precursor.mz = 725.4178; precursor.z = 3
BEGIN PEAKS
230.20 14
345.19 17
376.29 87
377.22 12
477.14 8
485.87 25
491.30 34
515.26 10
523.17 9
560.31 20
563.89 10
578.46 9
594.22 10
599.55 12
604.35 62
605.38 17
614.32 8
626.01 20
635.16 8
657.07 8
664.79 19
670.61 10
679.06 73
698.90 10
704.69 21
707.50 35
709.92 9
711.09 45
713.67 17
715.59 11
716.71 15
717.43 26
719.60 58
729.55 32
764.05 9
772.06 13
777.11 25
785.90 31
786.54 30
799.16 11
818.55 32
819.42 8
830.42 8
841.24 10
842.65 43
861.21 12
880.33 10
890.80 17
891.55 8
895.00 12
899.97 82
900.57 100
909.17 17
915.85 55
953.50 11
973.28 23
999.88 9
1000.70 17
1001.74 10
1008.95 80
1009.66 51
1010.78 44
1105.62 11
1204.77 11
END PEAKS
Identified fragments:
376.29	y1
899.97	b15²⁺
679.06	b11²⁺
604.35	y3
719.60	prec-H2O³⁺
915.85	y15²⁺
842.65	b14²⁺
491.30	y2
818.55	y5
729.55	b12²⁺
785.90	b13²⁺
717.43	y4
485.87	b7²⁺
777.11	b13-H2O²⁺
345.19	b1
605.38	y3 iso1
377.22	y1 iso1
1105.62	y8
953.50	b7-NH3
1204.77	y9
563.89	b9²⁺
515.26	b3
880.33	y14²⁺
819.42	y5 iso1
830.42	y13²⁺
614.32	b10²⁺
What it could be: {"(+229.16)-DAVGRLEVGTETIIDK(+229.16)": 0.99}
Elemental formula: C89[13C]8H166N22[15N]2O31
Explained intensity: 51%
Bonds covered: 12 of 15
From protein: Hydroxymethylglutaryl-CoA synthase, mitochondrial (Hmgcs2, P22791)
Measured neutral mass: 2173.232 Da
Specificity: one end was not made by the enzyme
Order taken from the database: G4-E7

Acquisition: Biological source: Rattus norvegicus. Experimental condition: strain: Han Wistar (RjHan:WI); time: 12 weeks on diet; diet: CDAA and CSAA animals mixed in one TMT plex. Digestion was done with trypsin. Spectra from Orbitrap Fusion Lumos, fragmentation method CID. Fragment masses are of low resolution, good to about 0.5 m/z.